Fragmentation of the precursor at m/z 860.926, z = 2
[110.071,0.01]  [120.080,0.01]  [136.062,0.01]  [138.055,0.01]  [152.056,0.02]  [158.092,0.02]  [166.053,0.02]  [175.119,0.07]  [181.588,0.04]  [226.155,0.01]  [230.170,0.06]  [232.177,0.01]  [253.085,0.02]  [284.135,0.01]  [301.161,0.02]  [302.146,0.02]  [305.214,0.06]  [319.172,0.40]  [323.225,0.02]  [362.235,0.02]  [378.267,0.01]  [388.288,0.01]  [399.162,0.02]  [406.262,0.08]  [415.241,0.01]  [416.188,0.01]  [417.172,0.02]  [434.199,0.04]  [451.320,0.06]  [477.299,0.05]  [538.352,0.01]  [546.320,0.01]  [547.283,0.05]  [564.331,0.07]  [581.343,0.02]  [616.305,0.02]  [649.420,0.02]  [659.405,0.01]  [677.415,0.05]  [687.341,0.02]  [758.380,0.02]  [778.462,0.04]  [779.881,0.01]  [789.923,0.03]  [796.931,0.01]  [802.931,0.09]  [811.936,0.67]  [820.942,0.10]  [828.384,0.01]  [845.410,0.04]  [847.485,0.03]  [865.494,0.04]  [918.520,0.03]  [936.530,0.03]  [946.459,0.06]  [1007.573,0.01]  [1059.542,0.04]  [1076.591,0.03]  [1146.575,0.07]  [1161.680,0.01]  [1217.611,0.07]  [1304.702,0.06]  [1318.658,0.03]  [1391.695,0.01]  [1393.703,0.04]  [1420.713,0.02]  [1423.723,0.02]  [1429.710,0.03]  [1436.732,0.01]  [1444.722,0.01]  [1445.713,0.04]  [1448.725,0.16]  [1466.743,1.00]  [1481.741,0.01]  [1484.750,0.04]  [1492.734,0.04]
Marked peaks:
ion	m/z
y1-NH3	158.092
y1	175.119
y3-H2O	301.161
y3-NH3	302.146
cleaved tag	305.214
y3	319.172
a1	378.267
b1	406.262
y4-H2O	416.188
y4-NH3	417.172
y4	434.199
b2	477.299
b3-H2O	546.320
y5	547.283
b3	564.331
y6-H3PO4	616.305
a4	649.420
b4-H2O	659.405
b4	677.415
y7-H3PO4	687.341
y8-H3PO4	758.380
b5	778.462
p-H3PO4(2+)	811.936
y9-H3PO4	845.410
b6-H2O	847.485
b6	865.494
b7-H2O	918.520
b7	936.530
y10-H3PO4	946.459
b8	1007.573
y11-H3PO4	1059.542
b9-H3PO4	1076.591
y12-H3PO4	1146.575
y13-H3PO4	1217.611
b11-H3PO4	1304.702
Plausible peptides:
  (tmtpro)-TASLTSAAS(ph)IDGSR 99%
Modifications: a TMTpro tag on the N-terminus and phosphorylation on S9; Formula: C61[13C]7H119N18[15N]2O29P; Explained intensity: 52%; Backbone bonds with an ion: 12 of 13; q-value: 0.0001; Protein's organism: Mus musculus; Stretches of unproven order: G12-S13

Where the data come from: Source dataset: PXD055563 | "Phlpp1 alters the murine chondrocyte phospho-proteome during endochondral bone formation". Species sampled: Mus musculus. The digestion used trypsin. Source instrument: Orbitrap Fusion Lumos.